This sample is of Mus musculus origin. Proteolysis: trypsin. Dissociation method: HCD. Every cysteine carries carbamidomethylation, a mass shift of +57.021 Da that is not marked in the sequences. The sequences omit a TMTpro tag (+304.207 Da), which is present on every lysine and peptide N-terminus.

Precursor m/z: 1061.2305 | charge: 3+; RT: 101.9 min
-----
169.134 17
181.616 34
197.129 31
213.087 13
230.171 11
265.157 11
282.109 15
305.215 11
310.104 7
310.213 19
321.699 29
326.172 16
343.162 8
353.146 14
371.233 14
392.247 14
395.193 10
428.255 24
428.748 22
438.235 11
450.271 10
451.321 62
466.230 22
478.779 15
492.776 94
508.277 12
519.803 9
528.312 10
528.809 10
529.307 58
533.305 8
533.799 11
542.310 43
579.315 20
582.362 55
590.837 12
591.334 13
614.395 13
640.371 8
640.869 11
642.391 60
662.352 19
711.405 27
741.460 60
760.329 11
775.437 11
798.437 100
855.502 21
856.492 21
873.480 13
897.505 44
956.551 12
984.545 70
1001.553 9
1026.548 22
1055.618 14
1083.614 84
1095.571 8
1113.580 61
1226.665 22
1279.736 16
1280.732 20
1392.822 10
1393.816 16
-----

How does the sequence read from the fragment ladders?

The uncharged mass of the precursor at m/z 1061.2305 (3+) is 3180.670 Da.

y fragments, read from the C-terminus, starting with one water and one proton (19.018):
y1 451.321: +432.303 = K(+304.21)
y2 582.362: +131.041 = M
y3 711.405: +129.043 = E
y4 798.437: +87.032 = S
y5 897.505: +99.068 = V
y6 1026.548: +129.043 = E
y7 1113.580: +87.032 = S
y8 1226.665: +113.085 = L/I
The gap from the last y ion to the whole peptide (MH+) is 1955.01, which corresponds to residues not identified by this step

b ions in order from the N-terminus, measured from a proton (1.007):
b1 392.247: +391.240 = S with the terminal +304.21
b2 529.307: +137.060 = H
b3 642.391: +113.084 = L/I
b4 741.460: +99.069 = V
b5 855.502: +114.042 = N
b6 984.545: +129.043 = E
b7 1083.614: +99.069 = V
b9 1279.736: +196.122 = perhaps P + V (order unknown)
b10 1392.822: +113.086 = L/I

From b 1392.822, y 1226.665 and the neutral mass: 563.20 = residues not identified by this step

Partial sequence: SHLVNEV{196.122}L{563.20}LSEVSEMK. Each L may be isoleucine.

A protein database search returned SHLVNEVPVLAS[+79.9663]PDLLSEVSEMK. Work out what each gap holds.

PV weighs 196.121, for the gap of 196.122.
AS[+79.9663]PDL weighs 563.199, for the gap of 563.20.
The whole peptide comes to 3180.664 Da, against 3180.670 measured.

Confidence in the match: firm
Fragment assignments:
* 169.134 = int. VP-CO
* 197.129 = int. VP
* 213.087 = int. PD
* 265.157 = b2²⁺
* 305.215 = tag ion
* 310.213 = int. PVL
* 321.699 = b3²⁺
* 326.172 = int. EVP
* 343.162 = int. VNE
* 371.233 = b4²⁺
* 392.247 = b1
* 428.255 = b5²⁺
* 451.321 = y1
* 492.776 = b6²⁺
* 529.307 = b2
* 533.305 = b7-H2O²⁺
* 533.799 = b7-NH3²⁺
* 542.310 = b7²⁺
* 582.362 = y2
* 590.837 = b8²⁺
* 591.334 = b8²⁺ 13C
* 614.395 = a3
* 640.371 = b9²⁺
* 640.869 = b9²⁺ 13C
* 642.391 = b3
* 711.405 = y3
* 741.460 = b4
* 798.437 = y4
* 855.502 = b5
* 897.505 = y5
* 956.551 = a6
* 984.545 = b6
* 1026.548 = y6
* 1055.618 = a7
* 1083.614 = b7
* 1095.571 = y7-H2O
* 1113.580 = y7
* 1226.665 = y8
* 1279.736 = b9
* 1280.732 = b9 13C
* 1392.822 = b10
* 1393.816 = b10 13C